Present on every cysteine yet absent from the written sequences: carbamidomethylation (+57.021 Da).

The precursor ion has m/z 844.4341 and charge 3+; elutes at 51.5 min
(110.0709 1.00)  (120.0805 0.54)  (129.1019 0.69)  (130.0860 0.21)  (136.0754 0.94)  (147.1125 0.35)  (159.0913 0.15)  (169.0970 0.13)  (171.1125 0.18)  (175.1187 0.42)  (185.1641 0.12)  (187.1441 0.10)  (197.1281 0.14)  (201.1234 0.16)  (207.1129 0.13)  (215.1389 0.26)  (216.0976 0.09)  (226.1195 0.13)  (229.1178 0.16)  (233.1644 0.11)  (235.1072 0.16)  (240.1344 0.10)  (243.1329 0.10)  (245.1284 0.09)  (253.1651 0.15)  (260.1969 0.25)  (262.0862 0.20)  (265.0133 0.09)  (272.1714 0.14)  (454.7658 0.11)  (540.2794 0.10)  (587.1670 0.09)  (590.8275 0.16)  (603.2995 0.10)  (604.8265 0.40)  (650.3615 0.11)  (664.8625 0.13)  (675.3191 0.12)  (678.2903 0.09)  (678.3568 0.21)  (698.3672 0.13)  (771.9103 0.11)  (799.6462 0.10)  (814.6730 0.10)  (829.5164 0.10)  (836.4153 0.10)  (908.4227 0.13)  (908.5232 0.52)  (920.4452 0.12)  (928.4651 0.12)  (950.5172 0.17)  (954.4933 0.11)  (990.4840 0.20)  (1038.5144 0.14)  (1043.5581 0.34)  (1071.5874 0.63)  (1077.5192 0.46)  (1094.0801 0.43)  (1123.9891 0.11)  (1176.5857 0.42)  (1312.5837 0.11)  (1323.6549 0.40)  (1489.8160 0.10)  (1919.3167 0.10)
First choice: IRPLAEVEYHFVSAMIWANER [90%]
Monoisotopic mass: 2530.2791 Da | Explained intensity: 50% | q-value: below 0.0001 | Residues whose order the peaks leave open: I1-E8, A14-I16, A18-E20
Matched peaks: 175.1187: y1 +R; 245.1284: y4²⁺ +ANE; 675.3191: y5 +W; 990.4840: y8 +AMI; 1077.5192: y9 +S; 1176.5857: y10 +V; 1323.6549: y11 +F; 908.5232: b8; 454.7658: b8²⁺; 1071.5874: b9 +Y; 604.8265: b10²⁺ +H; 678.3568: b11²⁺ +F; 253.1651: b2-NH3; 201.1234: int(EV-CO); 229.1178: int(EV); 110.0709: imm(H); 120.0805: imm(F); 136.0754: imm(Y); 159.0913: imm(W)

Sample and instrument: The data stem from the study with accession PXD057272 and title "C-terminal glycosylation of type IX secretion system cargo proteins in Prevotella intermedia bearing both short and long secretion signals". The sample was prepared from Prevotella intermedia ATCC 25611 = DSM 20706. The sample: strain: ATCC 25611; medium: brain-heart infusion and tryptic soy broth with hemin, vitamin K and cysteine; time: 24 h growth. The digestion used trypsin. Acquired on Orbitrap Fusion Lumos.